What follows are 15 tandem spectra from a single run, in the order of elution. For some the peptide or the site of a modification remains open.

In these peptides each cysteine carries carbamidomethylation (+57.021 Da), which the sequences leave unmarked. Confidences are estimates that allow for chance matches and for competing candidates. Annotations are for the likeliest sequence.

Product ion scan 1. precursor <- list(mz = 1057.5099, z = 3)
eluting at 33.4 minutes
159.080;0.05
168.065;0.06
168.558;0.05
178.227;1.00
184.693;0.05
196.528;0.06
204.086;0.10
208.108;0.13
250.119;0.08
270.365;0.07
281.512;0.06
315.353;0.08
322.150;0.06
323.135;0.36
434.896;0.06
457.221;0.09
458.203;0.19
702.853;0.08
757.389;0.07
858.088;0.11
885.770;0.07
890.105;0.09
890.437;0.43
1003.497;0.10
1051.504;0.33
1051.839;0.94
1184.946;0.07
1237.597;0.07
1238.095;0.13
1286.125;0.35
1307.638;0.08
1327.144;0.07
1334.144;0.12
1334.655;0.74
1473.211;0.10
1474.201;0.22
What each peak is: 757.389 is y6, 1307.638 is y11, 702.853 is y12^2 +P, 1003.497 is y17^2, 1237.597 is y21^2, 1286.125 is y22^2 +P, 1334.655 is y23^2 +P, 1473.211 is y25^2 +NY, 208.108 is b2-18, 322.150 is b3-18, 323.135 is b3-17, 1051.504 is parent-18^3, 1051.839 is parent-17^3, 1238.095 is y21^2 isotope
Rank 1: QPNYPPPQQN[Deamidated]SRPNFPPPQNNPTQQQR
Probability correct: 0.40
Close rivals: QPNYPPPQ[Deamidated]QNSRPNFPPPQNNPTQQQR [0.15]; QPNYPPPQQ[Deamidated]NSRPNFPPPQNNPTQQQR [0.15]; QPNYPPPQQNSRPN[Deamidated]FPPPQNNPTQQQR [0.10]
The fragments leave the site open.
Measured neutral mass: 3169.508 Da

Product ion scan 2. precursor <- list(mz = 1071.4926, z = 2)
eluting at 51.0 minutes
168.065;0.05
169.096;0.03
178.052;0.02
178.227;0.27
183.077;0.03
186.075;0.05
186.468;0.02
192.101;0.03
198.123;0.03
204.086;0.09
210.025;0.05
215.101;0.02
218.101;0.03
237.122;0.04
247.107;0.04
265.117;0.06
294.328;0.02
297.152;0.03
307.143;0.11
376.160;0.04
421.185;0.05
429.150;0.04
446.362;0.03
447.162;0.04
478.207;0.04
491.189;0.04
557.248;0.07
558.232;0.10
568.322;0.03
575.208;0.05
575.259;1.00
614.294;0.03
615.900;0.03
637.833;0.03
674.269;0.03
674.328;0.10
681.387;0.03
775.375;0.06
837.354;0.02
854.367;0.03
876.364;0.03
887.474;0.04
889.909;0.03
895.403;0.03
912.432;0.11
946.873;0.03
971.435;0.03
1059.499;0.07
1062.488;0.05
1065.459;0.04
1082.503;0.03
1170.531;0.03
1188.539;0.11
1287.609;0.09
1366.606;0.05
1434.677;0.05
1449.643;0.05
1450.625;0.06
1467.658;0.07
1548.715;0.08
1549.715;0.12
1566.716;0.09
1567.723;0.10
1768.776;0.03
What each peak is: 307.143 is y2 +CK, 421.185 is y3 +N, 478.207 is y4 +G, 575.259 is y5 +P, 674.328 is y6 +V, 775.375 is y7 +T, 912.432 is y8 +H, 1059.499 is y9 +F, 1188.539 is y10 +E, 1287.609 is y11 +V, 1434.677 is y12 +F, 1548.715 is y13 +N, 265.117 is b2 +YT, 854.367 is b7, 1366.606 is b11, 1467.658 is b12 +T, 1566.716 is b13 +V, 558.232 is y5-17, 895.403 is y8-17, 1170.531 is y10-18, 247.107 is b2-18, 1449.643 is b12-18, 1450.625 is b12-17, 237.122 is a2, 215.101 is int VD, 376.160 is int NNF, 491.189 is int DNNF, 1549.715 is y13 isotope, 1567.723 is b13 isotope
Rank 1: YTVDNNFVEFHTVPGNCK isolated at M+1
Probability correct: 0.99
Modifications: only the fixed ones; Monoisotopic mass: 2139.9684 Da; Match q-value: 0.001; Measured neutral mass: 2140.971 Da (M+1 peak); Residues whose order the peaks leave open: Y1-T2, V3-N5, C17-K18

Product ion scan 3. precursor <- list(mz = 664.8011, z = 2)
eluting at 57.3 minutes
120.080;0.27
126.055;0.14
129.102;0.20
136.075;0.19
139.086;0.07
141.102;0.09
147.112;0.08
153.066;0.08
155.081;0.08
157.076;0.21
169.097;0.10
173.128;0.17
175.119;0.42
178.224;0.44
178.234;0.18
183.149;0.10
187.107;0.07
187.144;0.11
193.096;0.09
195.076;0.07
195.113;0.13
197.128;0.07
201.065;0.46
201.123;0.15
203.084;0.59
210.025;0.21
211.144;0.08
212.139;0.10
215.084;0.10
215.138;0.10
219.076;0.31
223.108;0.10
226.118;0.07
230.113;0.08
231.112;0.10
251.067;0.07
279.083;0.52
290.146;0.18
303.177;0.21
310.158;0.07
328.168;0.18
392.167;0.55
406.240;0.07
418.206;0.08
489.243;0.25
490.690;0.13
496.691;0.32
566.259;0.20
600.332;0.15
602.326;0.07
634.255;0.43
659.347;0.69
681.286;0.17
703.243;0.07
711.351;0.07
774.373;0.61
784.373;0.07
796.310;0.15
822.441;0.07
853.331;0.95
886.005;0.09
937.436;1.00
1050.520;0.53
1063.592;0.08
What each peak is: 303.177 is y2 +RQ, 418.206 is y3 +D, 489.243 is y4 +A, 602.326 is y5 +L, 659.347 is y6 +G, 774.373 is y7 +D, 937.436 is y8 +Y, 1050.520 is y9 +L, 279.083 is b2 +MM[Oxidation], 392.167 is b3 +L, 215.084 is b2-64, 328.168 is b3-64, 136.075 is imm(Y)
Rank 1: MM[Oxidation]LYDGLADRQ
Probability correct: 0.50
Close rivals: M[Oxidation]MLYDGLADRQ [0.50]
The fragments leave the site open.
Measured neutral mass: 1327.588 Da

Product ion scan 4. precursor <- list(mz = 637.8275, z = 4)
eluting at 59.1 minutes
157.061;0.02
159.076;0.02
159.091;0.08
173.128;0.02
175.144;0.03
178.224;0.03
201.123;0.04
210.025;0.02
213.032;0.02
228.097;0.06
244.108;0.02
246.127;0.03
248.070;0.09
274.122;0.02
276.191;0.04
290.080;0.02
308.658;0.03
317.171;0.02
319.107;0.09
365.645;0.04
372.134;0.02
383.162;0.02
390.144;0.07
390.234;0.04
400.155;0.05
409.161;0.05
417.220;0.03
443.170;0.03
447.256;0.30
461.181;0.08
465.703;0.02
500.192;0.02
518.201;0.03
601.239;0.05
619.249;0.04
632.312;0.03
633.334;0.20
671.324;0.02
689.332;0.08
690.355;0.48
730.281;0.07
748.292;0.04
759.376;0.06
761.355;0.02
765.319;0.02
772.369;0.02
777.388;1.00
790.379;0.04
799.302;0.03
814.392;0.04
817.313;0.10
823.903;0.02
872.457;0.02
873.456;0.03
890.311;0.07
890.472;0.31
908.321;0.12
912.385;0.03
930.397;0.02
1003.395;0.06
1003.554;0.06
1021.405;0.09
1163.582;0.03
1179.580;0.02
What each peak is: 417.220 is y4, 632.312 is y7 +GGT, 689.332 is y8 +G, 790.379 is y9 +T, 671.324 is y8-18, 814.392 is b14-17^2, 201.123 is a2, 159.091 is imm(W)
Rank 1: LDQQSSLHPHLTWTLTGGGTGGQR isolated at M+1
Probability correct: 0.55
Close rivals: something else [0.45]
Measured neutral mass: 2547.281 Da (M+1 peak)

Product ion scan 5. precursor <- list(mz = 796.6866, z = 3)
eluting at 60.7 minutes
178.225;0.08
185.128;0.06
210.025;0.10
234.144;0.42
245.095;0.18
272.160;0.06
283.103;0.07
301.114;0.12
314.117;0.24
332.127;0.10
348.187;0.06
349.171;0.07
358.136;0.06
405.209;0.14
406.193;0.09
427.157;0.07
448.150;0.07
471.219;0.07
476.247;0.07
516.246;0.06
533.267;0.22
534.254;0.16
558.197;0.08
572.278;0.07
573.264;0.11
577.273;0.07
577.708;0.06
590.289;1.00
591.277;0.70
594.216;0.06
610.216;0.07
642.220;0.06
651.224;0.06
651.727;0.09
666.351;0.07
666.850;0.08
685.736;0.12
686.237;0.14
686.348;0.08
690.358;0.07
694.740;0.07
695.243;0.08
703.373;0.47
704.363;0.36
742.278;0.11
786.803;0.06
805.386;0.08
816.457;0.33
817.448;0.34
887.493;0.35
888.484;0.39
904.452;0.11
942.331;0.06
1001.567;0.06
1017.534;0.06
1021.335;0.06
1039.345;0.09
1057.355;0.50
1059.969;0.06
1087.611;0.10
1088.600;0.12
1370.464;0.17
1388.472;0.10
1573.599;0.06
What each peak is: 234.144 is y2 +SK, 348.187 is y3 +N, 405.209 is y4 +G, 476.247 is y5 +A, 533.267 is y6 +G, 590.289 is y7 +G, 703.373 is y8 +L, 816.457 is y9 +L, 887.493 is y10 +A, 1087.611 is y12 +SL, 666.351 is y14^2 +PM[Oxidation], 610.216 is b7, 942.331 is b11, 1057.355 is b12 +D, 1388.472 is b15 +PM[Oxidation]S, 516.246 is y6-17, 572.278 is y7-18, 573.264 is y7-17, 686.348 is y8-17, 1039.345 is b12-18, 1370.464 is b15-18, 185.128 is int LA, 245.095 is int PM[Oxidation], 272.160 is int SLA, 314.117 is int PM[Oxidation]S-18, 332.127 is int PM[Oxidation]S, 666.850 is y14^2 isotope
Rank 1: GSASSGM[Dioxidation]SGGMDPM[Oxidation]SLALLGGAGNSK
Probability correct: 0.75
Close rivals: GSASSGMSGGM[Dioxidation]DPM[Oxidation]SLALLGGAGNSK [0.10]; something else [0.15]
The fragments leave the site open.
Measured neutral mass: 2387.038 Da

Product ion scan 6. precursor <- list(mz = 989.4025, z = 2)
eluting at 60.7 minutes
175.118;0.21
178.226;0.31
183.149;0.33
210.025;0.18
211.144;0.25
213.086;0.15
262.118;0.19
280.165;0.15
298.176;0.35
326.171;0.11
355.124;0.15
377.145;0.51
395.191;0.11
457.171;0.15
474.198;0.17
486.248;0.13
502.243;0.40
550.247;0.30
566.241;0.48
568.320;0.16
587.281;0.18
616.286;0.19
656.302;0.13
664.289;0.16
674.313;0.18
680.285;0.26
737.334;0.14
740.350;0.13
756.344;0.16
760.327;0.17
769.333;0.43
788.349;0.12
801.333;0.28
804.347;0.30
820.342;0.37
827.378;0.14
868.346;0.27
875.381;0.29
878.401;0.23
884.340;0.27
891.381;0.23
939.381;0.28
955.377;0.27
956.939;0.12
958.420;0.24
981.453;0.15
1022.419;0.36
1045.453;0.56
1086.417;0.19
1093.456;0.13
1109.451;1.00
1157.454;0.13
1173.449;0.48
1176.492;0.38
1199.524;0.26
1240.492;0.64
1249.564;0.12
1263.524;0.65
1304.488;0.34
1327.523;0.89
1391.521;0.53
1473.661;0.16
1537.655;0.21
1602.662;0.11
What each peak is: 175.118 is y1 +R, 566.241 is y4 +PMM[Dioxidation], 680.285 is y5 +N, 868.346 is y7 +GM, 939.381 is y8 +A, 1086.417 is y9 +M[Oxidation], 1173.449 is y10 +S, 1304.488 is y11 +M, 1391.521 is y12 +S, 801.333 is y14^2 +PL, 262.118 is b2 +FN, 377.145 is b3 +D, 474.198 is b4 +P, 587.281 is b5 +L, 674.313 is b6 +S, 1022.419 is y9-64, 1109.451 is y10-64, 1240.492 is y11-64, 1327.523 is y12-64, 1537.655 is y14-64, 769.333 is y14-64^2, 457.171 is b4-17, 656.302 is b6-18, 280.165 is int PLS-18, 298.176 is int PLS, 326.171 is int DPL
Rank 1: FNDPLSMSM[Oxidation]AGMNPMM[Dioxidation]R
Probability correct: 0.35
Close rivals: FNDPLSMSM[Oxidation]AGMNPM[Dioxidation]MR [0.30]; FNDPLSMSMAGM[Oxidation]NPM[Dioxidation]MR [0.25]
The fragments leave the site open.
Measured neutral mass: 1976.790 Da

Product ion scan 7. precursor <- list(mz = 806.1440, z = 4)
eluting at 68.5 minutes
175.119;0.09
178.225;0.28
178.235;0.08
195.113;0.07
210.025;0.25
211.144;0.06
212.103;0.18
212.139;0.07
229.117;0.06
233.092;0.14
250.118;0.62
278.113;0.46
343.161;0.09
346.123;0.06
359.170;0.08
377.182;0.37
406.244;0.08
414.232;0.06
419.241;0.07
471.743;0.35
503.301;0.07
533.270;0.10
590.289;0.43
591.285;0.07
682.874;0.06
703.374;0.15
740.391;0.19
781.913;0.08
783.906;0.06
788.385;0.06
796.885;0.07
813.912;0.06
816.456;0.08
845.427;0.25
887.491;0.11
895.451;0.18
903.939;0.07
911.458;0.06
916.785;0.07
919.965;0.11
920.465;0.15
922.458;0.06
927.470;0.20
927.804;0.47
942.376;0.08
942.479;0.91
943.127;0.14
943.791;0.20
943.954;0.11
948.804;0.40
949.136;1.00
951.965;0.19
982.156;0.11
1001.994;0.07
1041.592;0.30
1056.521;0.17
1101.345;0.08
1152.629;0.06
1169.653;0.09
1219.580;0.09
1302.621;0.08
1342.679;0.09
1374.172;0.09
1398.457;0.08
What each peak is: 175.119 is y1 +R, 419.241 is y3 +PF, 845.427 is y7, 942.479 is y8 +P, 471.743 is y8^2, 1056.521 is y9 +N, 1219.580 is y10 +Y, 916.785 is y23^3, 949.136 is y24^3 +P, 982.156 is y25^3 +V, 278.113 is b2 +NY, 377.182 is b3 +V, 1001.994 is b17^2, 1302.621 is y11-64, 359.170 is b3-18, 919.965 is b16-17^2, 250.118 is a2, 195.113 is int PP, 211.144 is int PL, 212.103 is int NP, 920.465 is b16-17^2 isotope
Rank 1: NYVPPSFQRPLKGQQN[Deamidated]M[Oxidation]YNPPSNQPFR
Probability correct: 0.35
Close rivals: NYVPPSFQRPLKGQQ[Deamidated]NM[Oxidation]YNPPSNQPFR [0.20]; NYVPPSFQRPLKGQ[Deamidated]QNM[Oxidation]YNPPSNQPFR [0.15]; NYVPPSFQ[Deamidated]RPLKGQQNM[Oxidation]YNPPSNQPFR [0.15]; something else [0.15]
The fragments leave the site open.
Measured neutral mass: 3220.547 Da

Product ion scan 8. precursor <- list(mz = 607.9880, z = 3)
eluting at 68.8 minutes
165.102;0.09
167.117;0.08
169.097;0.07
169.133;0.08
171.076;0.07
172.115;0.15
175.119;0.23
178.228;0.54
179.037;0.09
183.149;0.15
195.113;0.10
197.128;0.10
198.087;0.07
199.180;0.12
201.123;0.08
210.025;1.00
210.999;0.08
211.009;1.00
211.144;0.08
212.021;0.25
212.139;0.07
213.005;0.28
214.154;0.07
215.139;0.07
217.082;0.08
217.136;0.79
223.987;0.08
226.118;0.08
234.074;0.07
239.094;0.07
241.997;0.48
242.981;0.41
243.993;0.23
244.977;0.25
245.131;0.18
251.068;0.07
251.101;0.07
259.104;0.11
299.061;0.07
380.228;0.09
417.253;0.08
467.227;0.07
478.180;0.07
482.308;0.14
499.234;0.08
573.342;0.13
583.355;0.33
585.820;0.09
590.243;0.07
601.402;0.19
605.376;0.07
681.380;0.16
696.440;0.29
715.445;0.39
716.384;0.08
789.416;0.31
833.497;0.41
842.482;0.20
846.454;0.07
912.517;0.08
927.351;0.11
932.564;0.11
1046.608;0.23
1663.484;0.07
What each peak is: 175.119 is y1 +R, 482.308 is y4 +PLP, 583.355 is y5 +T, 696.440 is y6 +I, 833.497 is y7 +H, 417.253 is y7^2, 932.564 is y8 +V, 1046.608 is y9 +N, 573.342 is y10^2 +V, 681.380 is y12^2 +TD, 789.416 is y14^2 +TN[Deamidated], 245.131 is b2 +ML, 217.136 is a2
Rank 1: MLTN[Deamidated]TDVNVHITPLPR
Probability correct: 0.90
Modifications: deamidation on N4; Monoisotopic mass: 1820.9455 Da; Measured neutral mass: 1820.942 Da; Residues whose order the peaks leave open: M1-L2, T3-N4, T5-D6, P13-P15

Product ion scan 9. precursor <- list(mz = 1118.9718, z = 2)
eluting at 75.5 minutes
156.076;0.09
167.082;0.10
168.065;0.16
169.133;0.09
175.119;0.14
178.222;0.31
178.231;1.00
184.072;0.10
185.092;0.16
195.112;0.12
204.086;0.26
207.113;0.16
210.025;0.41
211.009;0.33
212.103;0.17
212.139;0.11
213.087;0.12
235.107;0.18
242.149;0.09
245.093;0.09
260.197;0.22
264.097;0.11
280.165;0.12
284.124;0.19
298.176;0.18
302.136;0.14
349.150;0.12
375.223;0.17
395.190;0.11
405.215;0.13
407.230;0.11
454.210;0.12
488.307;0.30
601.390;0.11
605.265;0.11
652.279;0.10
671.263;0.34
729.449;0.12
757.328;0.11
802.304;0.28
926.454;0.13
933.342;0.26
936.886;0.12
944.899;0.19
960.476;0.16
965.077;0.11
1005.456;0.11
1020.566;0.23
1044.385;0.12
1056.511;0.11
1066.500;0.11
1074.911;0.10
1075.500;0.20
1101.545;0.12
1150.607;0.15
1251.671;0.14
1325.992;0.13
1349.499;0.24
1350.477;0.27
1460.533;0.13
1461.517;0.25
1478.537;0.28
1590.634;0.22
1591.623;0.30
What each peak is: 454.210 is y3 +CFK, 671.263 is y5 +GC, 802.304 is y6 +M, 933.342 is y7 +M, 1350.477 is y10 +CQ[Deamidated]Q, 1478.537 is y11 +Q, 1591.623 is y12 +L, 944.899 is y15^2 +PSL, 235.107 is b2 +YA, 349.150 is b3 +N, 1044.385 is y8-17, 1461.517 is y11-17, 207.113 is a2, 280.165 is int PSL-18, 298.176 is int PSL
Rank 1: YANPSLLQCQ[Deamidated]QMMGCCFK
Probability correct: 0.55
Close rivals: YANPSLLQCQQ[Deamidated]MMGCCFK [0.30]; YANPSLLQ[Deamidated]CQQMMGCCFK [0.10]
The fragments leave the site open.
Measured neutral mass: 2235.929 Da

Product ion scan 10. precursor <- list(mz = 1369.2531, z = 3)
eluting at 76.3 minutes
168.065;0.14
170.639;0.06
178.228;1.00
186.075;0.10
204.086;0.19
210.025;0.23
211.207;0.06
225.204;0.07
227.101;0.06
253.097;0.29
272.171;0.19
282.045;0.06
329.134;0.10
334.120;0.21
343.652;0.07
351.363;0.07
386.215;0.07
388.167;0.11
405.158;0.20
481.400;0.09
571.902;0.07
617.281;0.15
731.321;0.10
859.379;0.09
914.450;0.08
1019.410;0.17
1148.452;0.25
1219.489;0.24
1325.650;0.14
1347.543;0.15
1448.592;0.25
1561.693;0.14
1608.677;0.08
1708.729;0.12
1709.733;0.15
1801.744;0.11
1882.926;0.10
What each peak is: 272.171 is y2 +PR, 386.215 is y3 +N, 617.281 is y5 +AC, 731.321 is y6 +N, 859.379 is y7 +Q, 1019.410 is y8 +C, 1148.452 is y9 +E, 1219.489 is y10 +A, 1347.543 is y11 +Q, 1448.592 is y12 +T, 334.120 is b2 +WM[Oxidation], 405.158 is b3 +A
Rank 1: WM[Oxidation]AVGEVCVQKPYTGCGGN[Deamidated]GNNFLTQAECQNACNPR isolated at M+1
Probability correct: 0.75
Close rivals: something else [0.25]
Measured neutral mass: 4104.737 Da (M+1 peak)

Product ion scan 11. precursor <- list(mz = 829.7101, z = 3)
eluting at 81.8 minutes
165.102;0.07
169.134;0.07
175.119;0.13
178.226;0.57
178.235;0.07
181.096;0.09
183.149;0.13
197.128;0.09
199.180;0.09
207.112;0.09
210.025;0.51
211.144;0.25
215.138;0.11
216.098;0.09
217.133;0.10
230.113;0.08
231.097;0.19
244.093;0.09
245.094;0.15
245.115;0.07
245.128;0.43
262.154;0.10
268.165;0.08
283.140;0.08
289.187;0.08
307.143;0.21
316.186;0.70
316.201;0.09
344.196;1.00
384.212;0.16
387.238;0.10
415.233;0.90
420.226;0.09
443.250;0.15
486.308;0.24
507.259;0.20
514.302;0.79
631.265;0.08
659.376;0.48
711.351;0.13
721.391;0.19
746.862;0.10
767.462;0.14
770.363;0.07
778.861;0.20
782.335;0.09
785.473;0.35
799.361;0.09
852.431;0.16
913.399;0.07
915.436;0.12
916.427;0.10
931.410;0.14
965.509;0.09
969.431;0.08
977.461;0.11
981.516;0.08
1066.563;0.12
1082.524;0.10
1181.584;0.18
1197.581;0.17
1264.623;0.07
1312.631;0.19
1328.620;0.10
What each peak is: 307.143 is y2 +CK, 420.226 is y3 +L, 507.259 is y4 +S, 721.391 is y6 +TL, 852.431 is y7 +M, 965.509 is y8 +L, 1066.563 is y9 +T, 1181.584 is y10 +N[Deamidated], 1312.631 is y11 +M, 778.861 is y13^2 +PM[Oxidation], 631.265 is b6, 931.410 is b9 +SVN, 245.128 is y4-18^2, 746.862 is y13-64^2, 283.140 is b3-18, 799.361 is b8-18, 913.399 is b9-18
Rank 1: ATQDNTSVNPM[Oxidation]MN[Deamidated]TLMTLSLCK
Probability correct: 0.75
Close rivals: ATQDNTSVNPMM[Oxidation]N[Deamidated]TLMTLSLCK [0.20]
The fragments leave the site open.
Measured neutral mass: 2486.108 Da

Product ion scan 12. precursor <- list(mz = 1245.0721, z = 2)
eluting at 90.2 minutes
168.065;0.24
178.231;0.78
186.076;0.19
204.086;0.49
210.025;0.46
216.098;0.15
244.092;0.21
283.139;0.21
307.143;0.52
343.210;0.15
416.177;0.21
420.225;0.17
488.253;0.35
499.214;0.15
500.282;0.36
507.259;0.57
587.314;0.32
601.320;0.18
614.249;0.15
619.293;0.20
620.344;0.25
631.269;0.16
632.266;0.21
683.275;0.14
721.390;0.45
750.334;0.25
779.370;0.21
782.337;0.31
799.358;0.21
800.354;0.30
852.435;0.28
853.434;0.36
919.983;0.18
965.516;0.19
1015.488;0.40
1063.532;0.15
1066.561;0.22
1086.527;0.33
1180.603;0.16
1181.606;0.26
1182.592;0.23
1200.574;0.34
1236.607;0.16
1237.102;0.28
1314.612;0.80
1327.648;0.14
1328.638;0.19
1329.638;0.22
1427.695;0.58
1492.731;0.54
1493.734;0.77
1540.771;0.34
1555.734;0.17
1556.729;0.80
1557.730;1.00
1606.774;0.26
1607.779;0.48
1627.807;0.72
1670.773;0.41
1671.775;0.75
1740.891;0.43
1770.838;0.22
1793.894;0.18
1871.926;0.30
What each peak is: 307.143 is y2 +CK, 420.225 is y3 +L, 507.259 is y4 +S, 620.344 is y5 +L, 721.390 is y6 +T, 852.435 is y7 +M, 965.516 is y8 +L, 1066.561 is y9 +T, 1180.603 is y10 +N, 1327.648 is y11 +M[Oxidation], 1555.734 is y13 +PM, 1670.773 is y14 +N[Deamidated], 416.177 is b4, 631.269 is b6 +NT, 1606.774 is y14-64, 283.139 is b3-18, 799.358 is b8-18, 632.266 is b6 isotope, 800.354 is b8-18 isotope, 853.434 is y7 isotope, 1181.606 is y10 isotope, 1556.729 is y13 isotope, 1557.730 is y13 2nd isotope, 1607.779 is y14-64 isotope, 1671.775 is y14 isotope
Rank 1: ATQDNTSVN[Deamidated]PMM[Oxidation]NTLMTLSLCK isolated at M+2
Probability correct: 0.40
Close rivals: ATQDNTSVNPMM[Oxidation]N[Deamidated]TLMTLSLCK isolated at M+2 [0.20]; ATQDNTSVNPMM[Oxidation]NTLMTLSLCK isolated at M+3 [0.20]; something else [0.20]
The extra dalton could be deamidation or an isotope peak.
Measured neutral mass: 2488.130 Da (M+2 peak)

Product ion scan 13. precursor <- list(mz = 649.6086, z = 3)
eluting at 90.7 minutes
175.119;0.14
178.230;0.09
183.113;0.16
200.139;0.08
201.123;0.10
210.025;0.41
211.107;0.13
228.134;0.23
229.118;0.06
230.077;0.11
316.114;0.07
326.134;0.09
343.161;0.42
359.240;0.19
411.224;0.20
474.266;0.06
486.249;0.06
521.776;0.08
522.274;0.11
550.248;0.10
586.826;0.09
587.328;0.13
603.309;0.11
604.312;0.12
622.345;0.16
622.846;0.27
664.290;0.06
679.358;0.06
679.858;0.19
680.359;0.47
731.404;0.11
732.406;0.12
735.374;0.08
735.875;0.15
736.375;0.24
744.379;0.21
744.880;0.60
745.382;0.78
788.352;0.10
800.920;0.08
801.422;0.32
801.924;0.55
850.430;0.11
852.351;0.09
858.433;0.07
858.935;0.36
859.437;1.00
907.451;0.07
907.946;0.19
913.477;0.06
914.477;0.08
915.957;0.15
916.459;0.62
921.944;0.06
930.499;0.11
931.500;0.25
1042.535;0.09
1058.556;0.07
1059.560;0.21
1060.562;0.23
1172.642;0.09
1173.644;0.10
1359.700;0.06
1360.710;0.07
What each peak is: 175.119 is y1 +R, 550.248 is y4 +PMM[Oxidation], 664.290 is y5 +N, 852.351 is y7 +GM, 486.249 is y4-64, 788.352 is y7-64
Rank 1: FNDPLSMSMAGMNPMM[Oxidation]R isolated at M+1
Probability correct: 0.30
Close rivals: FNDPLSMSMAGMNPM[Oxidation]MR isolated at M+1 [0.25]; something else [0.45]
The fragments leave the site open.
Measured neutral mass: 1945.804 Da (M+1 peak)

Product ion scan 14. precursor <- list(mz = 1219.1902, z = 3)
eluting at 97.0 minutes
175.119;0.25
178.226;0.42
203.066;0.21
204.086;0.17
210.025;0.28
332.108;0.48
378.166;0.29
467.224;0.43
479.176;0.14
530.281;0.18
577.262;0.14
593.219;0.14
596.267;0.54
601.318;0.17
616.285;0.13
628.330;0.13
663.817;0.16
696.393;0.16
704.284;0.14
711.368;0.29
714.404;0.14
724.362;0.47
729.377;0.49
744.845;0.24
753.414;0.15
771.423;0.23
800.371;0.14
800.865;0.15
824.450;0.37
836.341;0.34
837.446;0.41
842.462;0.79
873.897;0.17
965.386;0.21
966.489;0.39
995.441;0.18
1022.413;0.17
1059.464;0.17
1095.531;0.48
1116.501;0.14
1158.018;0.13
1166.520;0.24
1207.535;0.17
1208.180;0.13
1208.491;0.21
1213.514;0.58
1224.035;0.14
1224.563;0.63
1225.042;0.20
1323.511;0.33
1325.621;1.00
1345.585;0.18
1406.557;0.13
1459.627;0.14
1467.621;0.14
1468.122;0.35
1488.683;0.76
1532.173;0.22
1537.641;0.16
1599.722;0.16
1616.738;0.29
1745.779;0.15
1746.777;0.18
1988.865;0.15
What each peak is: 175.119 is y1 +R, 467.224 is y3 +YE, 596.267 is y4 +E, 724.362 is y5 +K, 837.446 is y6 +L, 966.489 is y7 +E, 1095.531 is y8 +E, 1224.563 is y9 +E, 1325.621 is y10 +T, 1488.683 is y11 +Y, 744.845 is y11^2, 1616.738 is y12 +Q, 1745.779 is y13 +E, 1988.865 is y15 +NE, 1059.464 is y16^2 +E, 1166.520 is y18^2 +TL, 1224.035 is y19^2 +D, 1345.585 is y21^2 +GW, 1467.621 is y23^2 +DE, 203.066 is b2 +SD, 332.108 is b3 +E, 479.176 is b4 +F, 593.219 is b5 +N, 836.341 is b7 +KD, 965.386 is b8 +E, 1022.413 is b9 +G, 1208.491 is b10 +W, 1323.511 is b11 +D, 1537.641 is b13 +TL, 1207.535 is y9-17, 1599.722 is y12-17, 1158.018 is y18-17^2, 704.284 is b6-17, 1406.557 is b12-18, 1468.122 is y23^2 isotope, 1746.777 is y13 isotope
Rank 1: SDEFNKDEGWDTLENEEQYTEEELKEYER isolated at M+1
Probability correct: 0.99
Modifications: none; Monoisotopic mass: 3653.5442 Da; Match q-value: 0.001; Measured neutral mass: 3654.549 Da (M+1 peak); Residues whose order the peaks leave open: S1-D2, T12-L13, N15-E16, Y27-E28

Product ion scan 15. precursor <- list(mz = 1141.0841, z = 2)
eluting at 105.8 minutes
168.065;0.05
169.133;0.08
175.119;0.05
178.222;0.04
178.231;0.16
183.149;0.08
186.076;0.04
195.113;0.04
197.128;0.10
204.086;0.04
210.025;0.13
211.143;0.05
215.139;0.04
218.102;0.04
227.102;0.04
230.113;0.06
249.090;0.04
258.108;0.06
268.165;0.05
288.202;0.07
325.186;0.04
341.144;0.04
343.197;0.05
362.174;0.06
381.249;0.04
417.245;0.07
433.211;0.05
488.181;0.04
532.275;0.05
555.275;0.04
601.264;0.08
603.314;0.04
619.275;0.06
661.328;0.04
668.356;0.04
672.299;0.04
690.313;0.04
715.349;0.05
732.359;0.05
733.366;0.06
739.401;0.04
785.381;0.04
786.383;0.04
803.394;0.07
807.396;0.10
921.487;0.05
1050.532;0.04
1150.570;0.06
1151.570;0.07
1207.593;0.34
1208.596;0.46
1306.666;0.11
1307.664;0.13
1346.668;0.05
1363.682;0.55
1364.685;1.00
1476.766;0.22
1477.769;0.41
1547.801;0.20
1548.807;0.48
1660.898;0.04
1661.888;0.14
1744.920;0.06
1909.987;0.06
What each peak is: 175.119 is y1 +R, 288.202 is y2 +L, 417.245 is y3 +E, 532.275 is y4 +D, 807.396 is y6 +FQ, 1150.570 is y9 +TEI, 1207.593 is y10 +G, 1306.666 is y11 +V, 1363.682 is y12 +G, 1476.766 is y13 +I, 1547.801 is y14 +A, 1660.898 is y15 +I, 258.108 is b3 +AEG, 619.275 is b6 +ITM[Oxidation], 732.359 is b7 +I, 803.394 is b8 +A, 1346.668 is y12-17, 555.275 is b6-64, 601.264 is b6-18, 668.356 is b7-64, 739.401 is b8-64, 785.381 is b8-18, 230.113 is a3, 362.174 is int ITM[Oxidation], 433.211 is int TM[Oxidation]IA, 733.366 is b7 isotope, 786.383 is b8-18 isotope, 1151.570 is y9 isotope, 1208.596 is y10 isotope, 1307.664 is y11 isotope, 1364.685 is y12 isotope, 1477.769 is y13 isotope, 1548.807 is y14 isotope, 1661.888 is y15 isotope
Rank 1: AEGITM[Oxidation]IAIGVGTEIFQDELR isolated at M+2
Probability correct: 0.99
Modifications: oxidation on M6; Monoisotopic mass: 2278.1515 Da; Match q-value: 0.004; Measured neutral mass: 2280.154 Da (M+2 peak); Residues whose order the peaks leave open: A1-G3, I4-M6, T13-I15, F16-Q17

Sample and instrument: The sample was prepared from Magallana hongkongensis. Recorded for this sample: material: larval shell; time: larva. The proteins were cleaved with trypsin. The mass spectrometer used was Orbitrap Fusion Lumos, with HCD as the fragmentation method.